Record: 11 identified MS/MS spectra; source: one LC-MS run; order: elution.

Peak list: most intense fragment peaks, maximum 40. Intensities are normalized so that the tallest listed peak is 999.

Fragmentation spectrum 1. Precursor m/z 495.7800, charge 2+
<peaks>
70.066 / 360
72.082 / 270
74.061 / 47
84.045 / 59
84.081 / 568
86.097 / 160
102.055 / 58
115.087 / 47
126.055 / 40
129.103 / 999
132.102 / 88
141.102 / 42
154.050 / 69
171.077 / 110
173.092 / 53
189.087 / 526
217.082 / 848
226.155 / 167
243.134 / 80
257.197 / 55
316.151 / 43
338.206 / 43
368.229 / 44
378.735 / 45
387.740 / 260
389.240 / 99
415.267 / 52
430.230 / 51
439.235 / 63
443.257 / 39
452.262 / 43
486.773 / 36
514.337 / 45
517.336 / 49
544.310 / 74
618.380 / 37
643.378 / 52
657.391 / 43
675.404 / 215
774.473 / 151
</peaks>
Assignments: 132.10 y1 +L | 389.24 y3 +KE | 517.34 y4 +K | 618.38 y5 +T | 675.40 y6 +G | 338.21 y6^2 | 774.47 y7 +V | 387.74 y7^2 | 452.26 y8^2 +E | 217.08 b2 +SE | 316.15 b3 +V | 430.23 b8^2 | 243.13 y2-H2O | 657.39 y6-H2O | 378.74 y7-H2O^2 | 443.26 y8-H2O^2 | 189.09 a2 | 486.77 precursor-H2O^2 | 257.20 internal-KK | 415.27 internal-GTKK | 72.08 imm. V | 74.06 imm. T | 84.05 imm. E-H2O | 84.08 imm. K-NH3 | 86.10 imm. L/I | 102.06 imm. E
Proposed sequence: SEVGTKKEL 0.99
Mods: none; Precursor mass error: +6.2 ppm; Cleavages seen: 7 of 8; Protein: Zinc finger protein 251 (ZNF251, Q9BRH9); Taxon: Homo sapiens

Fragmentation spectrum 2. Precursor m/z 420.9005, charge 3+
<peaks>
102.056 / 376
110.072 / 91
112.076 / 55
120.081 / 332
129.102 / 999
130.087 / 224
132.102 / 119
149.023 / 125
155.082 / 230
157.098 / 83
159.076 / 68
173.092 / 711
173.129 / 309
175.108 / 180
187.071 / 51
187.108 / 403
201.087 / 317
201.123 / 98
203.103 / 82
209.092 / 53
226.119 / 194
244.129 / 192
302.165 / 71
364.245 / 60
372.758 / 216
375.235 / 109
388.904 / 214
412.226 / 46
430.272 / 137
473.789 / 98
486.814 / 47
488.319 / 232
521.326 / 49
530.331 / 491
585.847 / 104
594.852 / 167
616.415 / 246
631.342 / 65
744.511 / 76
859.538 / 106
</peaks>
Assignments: 132.10 y1 +L | 631.34 y6 | 203.10 b2 +TT | 175.11 a2
Proposed sequence: TTADKIAADNKL 0.90
Mods: none; Precursor mass error: +6.0 ppm; Cleavages seen: 3 of 11; Protein: Immunoglobulin G-binding protein A (spa, P38507); Taxon: Staphylococcus aureus
Further peaks fit a co-eluting peptide: AESIDKKISRL, 3+, precursor 420.58. Ions: 201.09 b2 | 375.24 y3 | 488.32 y4 | 616.42 y5 | 744.51 y6 | 859.54 y7

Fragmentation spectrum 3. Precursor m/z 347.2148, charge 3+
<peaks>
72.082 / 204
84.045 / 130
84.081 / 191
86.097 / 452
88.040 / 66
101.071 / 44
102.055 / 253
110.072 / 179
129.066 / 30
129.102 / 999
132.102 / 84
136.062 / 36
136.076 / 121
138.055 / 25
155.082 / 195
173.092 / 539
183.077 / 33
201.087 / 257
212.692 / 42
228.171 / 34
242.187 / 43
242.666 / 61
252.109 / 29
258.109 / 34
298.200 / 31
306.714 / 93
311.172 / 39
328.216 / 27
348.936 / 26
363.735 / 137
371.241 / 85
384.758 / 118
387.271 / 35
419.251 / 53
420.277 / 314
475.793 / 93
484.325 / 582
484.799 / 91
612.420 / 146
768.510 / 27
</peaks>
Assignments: 132.10 y1 +L | 387.27 y3 +VR | 484.33 y4 +P | 242.67 y4^2 | 612.42 y5 +K | 306.71 y5^2 | 768.51 y7 +GV | 384.76 y7^2 | 420.28 y8^2 +A | 484.80 y9^2 +E | 201.09 b2 +AE | 298.20 y5-NH3^2 | 475.79 y9-H2O^2 | 183.08 b2-H2O | 173.09 a2 | 101.07 internal-AG-CO | 129.07 internal-AG | 228.17 internal-VK | 258.11 internal-EAG | 72.08 imm. V | 84.05 imm. E-H2O | 84.08 imm. K-NH3 | 86.10 imm. L/I | 102.06 imm. E
Proposed sequence: AEAGVKPVRL 0.99
Mods: none; Precursor mass error: +3.8 ppm; Cleavages seen: 7 of 9; Protein: Mediator of RNA polymerase II transcription subunit 26 (MED26, O95402); Taxon: Homo sapiens

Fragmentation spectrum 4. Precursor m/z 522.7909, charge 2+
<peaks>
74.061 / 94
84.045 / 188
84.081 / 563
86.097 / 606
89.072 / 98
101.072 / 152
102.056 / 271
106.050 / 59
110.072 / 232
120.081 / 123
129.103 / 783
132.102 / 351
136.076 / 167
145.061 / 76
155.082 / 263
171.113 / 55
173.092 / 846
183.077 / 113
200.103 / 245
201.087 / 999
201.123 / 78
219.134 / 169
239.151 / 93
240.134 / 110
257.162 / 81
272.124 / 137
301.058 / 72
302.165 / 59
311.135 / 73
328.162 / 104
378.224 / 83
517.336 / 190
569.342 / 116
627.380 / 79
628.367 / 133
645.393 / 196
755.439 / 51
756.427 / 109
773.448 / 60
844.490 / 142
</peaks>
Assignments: 132.10 y1 +L | 219.13 y2 +S | 517.34 y5 +KLG | 645.39 y6 +Q | 773.45 y7 +Q | 844.49 y8 +A | 201.09 b2 +AE | 272.12 b3 +A | 201.12 y2-H2O | 627.38 y6-H2O | 628.37 y6-NH3 | 755.44 y7-H2O | 756.43 y7-NH3 | 378.22 y7-H2O^2 | 183.08 b2-H2O | 173.09 a2 | 145.06 internal-GS | 171.11 internal-LG | 200.10 internal-AQ | 257.16 internal-QK | 328.16 internal-AQQ | 84.05 imm. E-H2O | 84.08 imm. K-NH3 | 86.10 imm. L/I | 101.07 imm. Q | 102.06 imm. E
Proposed sequence: AEAQQKLGSL 0.99
Mods: none; Precursor mass error: +5.9 ppm; Cleavages seen: 6 of 9; Protein: Hsp90 co-chaperone Cdc37-like 1 (CDC37L1, Q7L3B6); Taxon: Homo sapiens

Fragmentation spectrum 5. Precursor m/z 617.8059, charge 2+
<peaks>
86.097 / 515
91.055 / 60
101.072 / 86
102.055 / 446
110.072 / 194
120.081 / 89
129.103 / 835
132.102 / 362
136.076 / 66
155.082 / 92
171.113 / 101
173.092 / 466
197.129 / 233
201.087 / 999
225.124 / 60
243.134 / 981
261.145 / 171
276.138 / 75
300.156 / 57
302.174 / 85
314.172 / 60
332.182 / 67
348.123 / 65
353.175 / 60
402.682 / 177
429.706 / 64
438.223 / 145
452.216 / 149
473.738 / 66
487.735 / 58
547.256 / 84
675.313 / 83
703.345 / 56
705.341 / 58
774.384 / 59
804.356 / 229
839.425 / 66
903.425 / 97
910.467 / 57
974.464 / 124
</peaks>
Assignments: 132.10 y1 +L | 261.15 y2 +E | 332.18 y3 +A | 201.09 b2 +AE | 348.12 b3 +M[Oxidation] | 547.26 b5 +KA | 675.31 b6 +Q | 804.36 b7 +E | 402.68 b7^2 | 903.43 b8 +V | 452.22 b8^2 | 974.46 b9 +A | 487.74 b9^2 | 243.13 y2-H2O | 314.17 y3-H2O | 839.43 b8-CH4SO | 910.47 b9-CH4SO | 173.09 a2 | 171.11 internal-VA | 276.14 internal-M[Oxidation]K | 300.16 internal-EVA | 86.10 imm. L/I | 101.07 imm. Q | 102.06 imm. E
Proposed sequence: AEM[Oxidation]KAQEVAEL 0.99
Mods: oxidation on M3; Precursor mass error: +5.0 ppm; Cleavages seen: 8 of 10; Protein: pre-rRNA 2'-O-ribose RNA methyltransferase FTSJ3 (FTSJ3, Q8IY81); Taxon: Homo sapiens

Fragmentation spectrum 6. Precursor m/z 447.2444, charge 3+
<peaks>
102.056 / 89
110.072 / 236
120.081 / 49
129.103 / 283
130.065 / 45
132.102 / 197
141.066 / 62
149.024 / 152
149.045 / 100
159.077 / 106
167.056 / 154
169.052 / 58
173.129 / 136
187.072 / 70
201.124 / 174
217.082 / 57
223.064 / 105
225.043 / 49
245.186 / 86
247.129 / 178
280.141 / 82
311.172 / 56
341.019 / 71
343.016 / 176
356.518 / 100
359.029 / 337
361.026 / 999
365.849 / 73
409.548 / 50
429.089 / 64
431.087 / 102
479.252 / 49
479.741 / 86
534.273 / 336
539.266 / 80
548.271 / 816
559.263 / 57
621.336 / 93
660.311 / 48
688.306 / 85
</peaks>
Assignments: 132.10 y1 +L | 245.19 y2 +L | 559.26 b4 | 688.31 b5 +E | 479.74 b8^2 +KAA | 548.27 b9^2 +H | 539.27 b9-H2O^2 | 660.31 a5 | 280.14 internal-AAH | 102.06 imm. E | 110.07 imm. H
Proposed sequence: REWSEKAAHLL 0.99
Mods: none; Precursor mass error: +5.2 ppm; Cleavages seen: 5 of 10; Protein: Zinc finger translocation-associated protein (ZFTA, C9JLR9); Taxon: Homo sapiens

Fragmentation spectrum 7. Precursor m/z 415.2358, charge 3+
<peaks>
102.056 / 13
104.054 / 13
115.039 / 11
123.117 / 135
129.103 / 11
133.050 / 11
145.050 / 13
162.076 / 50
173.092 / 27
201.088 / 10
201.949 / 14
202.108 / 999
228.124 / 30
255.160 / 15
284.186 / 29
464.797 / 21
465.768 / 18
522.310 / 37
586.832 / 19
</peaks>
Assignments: 464.80 y7^2 | 522.31 y8^2 +D | 586.83 y9^2 +E | 201.09 b2 +AE | 173.09 a2 | 102.06 imm. E
Proposed sequence: AEDAKWRVRL 0.90
Mods: none; Precursor mass error: +1.8 ppm; Cleavages seen: 3 of 9

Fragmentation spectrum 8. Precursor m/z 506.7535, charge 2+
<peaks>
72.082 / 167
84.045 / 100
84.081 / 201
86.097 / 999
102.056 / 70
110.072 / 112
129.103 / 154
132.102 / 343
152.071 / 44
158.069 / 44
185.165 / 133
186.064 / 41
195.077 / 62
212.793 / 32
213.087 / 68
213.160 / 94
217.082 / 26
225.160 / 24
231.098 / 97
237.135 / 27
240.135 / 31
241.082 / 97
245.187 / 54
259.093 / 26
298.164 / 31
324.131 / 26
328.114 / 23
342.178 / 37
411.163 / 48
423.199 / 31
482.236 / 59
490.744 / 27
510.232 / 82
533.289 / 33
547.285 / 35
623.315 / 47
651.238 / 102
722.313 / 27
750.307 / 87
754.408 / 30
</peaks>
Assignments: 132.10 y1 +L | 245.19 y2 +I | 754.41 y7 | 259.09 b2 +EE | 241.08 b2-H2O | 328.11 b3-H2O | 651.24 b6-H2O | 750.31 b7-H2O | 102.06 a1 | 231.10 a2 | 185.17 internal-VI-CO | 213.16 internal-VI | 217.08 internal-ES | 237.14 internal-HV | 324.13 internal-GEH | 411.16 internal-SGEH | 423.20 internal-GEHV | 72.08 imm. V | 84.05 imm. E-H2O | 86.10 imm. L/I | 110.07 imm. H
Proposed sequence: EESGEHVIL 0.90
Mods: none; Precursor mass error: +5.1 ppm; Cleavages seen: 3 of 8; Protein: 116 kDa U5 small nuclear ribonucleoprotein component (EFTUD2, Q15029); Taxon: Homo sapiens

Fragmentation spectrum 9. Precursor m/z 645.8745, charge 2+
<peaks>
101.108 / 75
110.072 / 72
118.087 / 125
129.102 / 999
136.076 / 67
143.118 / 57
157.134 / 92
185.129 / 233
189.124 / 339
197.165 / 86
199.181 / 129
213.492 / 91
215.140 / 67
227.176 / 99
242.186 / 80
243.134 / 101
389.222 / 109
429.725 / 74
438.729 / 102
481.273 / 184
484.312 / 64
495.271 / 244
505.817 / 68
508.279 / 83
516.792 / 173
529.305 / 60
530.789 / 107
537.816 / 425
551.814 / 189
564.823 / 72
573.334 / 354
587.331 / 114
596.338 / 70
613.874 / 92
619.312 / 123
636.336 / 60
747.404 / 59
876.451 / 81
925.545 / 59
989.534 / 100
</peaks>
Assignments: 118.09 y1 +V | 189.12 y2 +A | 242.19 b2 +KI | 389.22 b3 +M[Oxidation] | 619.31 b5 +TE | 747.40 b6 +K | 876.45 b7 +E | 438.73 b7^2 | 989.53 b8 +L | 495.27 b8^2 | 551.81 b9^2 +L | 587.33 b10^2 +A | 429.73 b7-H2O^2 | 101.11 a1 | 613.87 precursor-CH4SO^2 | 484.31 internal-KELL
Proposed sequence: KIM[Oxidation]TEKELLAV 0.99
Mods: oxidation on M3; Precursor mass error: +6.2 ppm; Cleavages seen: 8 of 10; Protein: Flotillin-2 (FLOT2, Q14254); Taxon: Homo sapiens

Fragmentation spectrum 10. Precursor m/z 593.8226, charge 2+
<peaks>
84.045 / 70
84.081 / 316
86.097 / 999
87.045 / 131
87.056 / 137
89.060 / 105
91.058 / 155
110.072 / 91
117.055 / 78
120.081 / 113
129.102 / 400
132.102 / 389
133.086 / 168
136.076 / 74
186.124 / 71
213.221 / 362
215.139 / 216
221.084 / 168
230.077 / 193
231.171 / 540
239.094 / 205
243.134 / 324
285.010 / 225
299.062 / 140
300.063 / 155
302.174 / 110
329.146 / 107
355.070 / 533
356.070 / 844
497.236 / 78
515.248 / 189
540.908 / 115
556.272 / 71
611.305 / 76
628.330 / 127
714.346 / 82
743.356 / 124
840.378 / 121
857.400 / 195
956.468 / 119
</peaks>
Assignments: 132.10 y1 +L | 231.17 y2 +V | 243.13 b2 +IE | 515.25 b5 +ASN | 628.33 b6 +I | 743.36 b7 +D | 857.40 b8 +N | 956.47 b9 +V | 497.24 b5-H2O | 611.31 b6-NH3 | 840.38 b8-NH3 | 215.14 a2 | 230.08 internal-DN | 329.15 internal-DNV | 84.05 imm. E-H2O | 86.10 imm. L/I | 87.06 imm. N
Proposed sequence: IEASNIDNVVL 0.99
Mods: none; Precursor mass error: +5.5 ppm; Cleavages seen: 7 of 10; Protein: Transcription elongation factor SPT5 (SUPT5H, O00267); Taxon: Homo sapiens

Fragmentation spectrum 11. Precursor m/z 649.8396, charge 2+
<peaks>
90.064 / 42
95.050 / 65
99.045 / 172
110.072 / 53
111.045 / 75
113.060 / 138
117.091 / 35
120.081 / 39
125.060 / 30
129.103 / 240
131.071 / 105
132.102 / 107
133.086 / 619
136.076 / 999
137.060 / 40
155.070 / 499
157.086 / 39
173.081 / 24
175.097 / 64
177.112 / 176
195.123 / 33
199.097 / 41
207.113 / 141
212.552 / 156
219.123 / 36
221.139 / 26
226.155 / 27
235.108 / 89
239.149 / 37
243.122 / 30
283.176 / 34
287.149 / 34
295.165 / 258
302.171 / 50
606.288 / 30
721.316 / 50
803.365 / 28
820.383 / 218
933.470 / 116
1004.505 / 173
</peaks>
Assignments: 132.10 y1 +L | 295.17 y2 +Y | 606.29 b5 | 721.32 b6 +D | 820.38 b7 +V | 933.47 b8 +I | 1004.51 b9 +A | 136.08 imm. Y
Proposed sequence: KEQGYDVIAYL 0.99
Mods: none; Precursor mass error: +7.1 ppm; Cleavages seen: 6 of 10; Protein: Argininosuccinate synthase (ASS1, P00966); Taxon: Homo sapiens

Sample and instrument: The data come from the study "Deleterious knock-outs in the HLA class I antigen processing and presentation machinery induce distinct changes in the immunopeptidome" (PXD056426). The specimen is from Homo sapiens. Sample conditions: strain: HAP1; material: cultured cells; extract: HLA class I immunopeptides (W6/32 immunoprecipitation). The spectra come from peptides that were not subjected to protease digestion. Fragmentation: HCD; instrument: Q Exactive HF.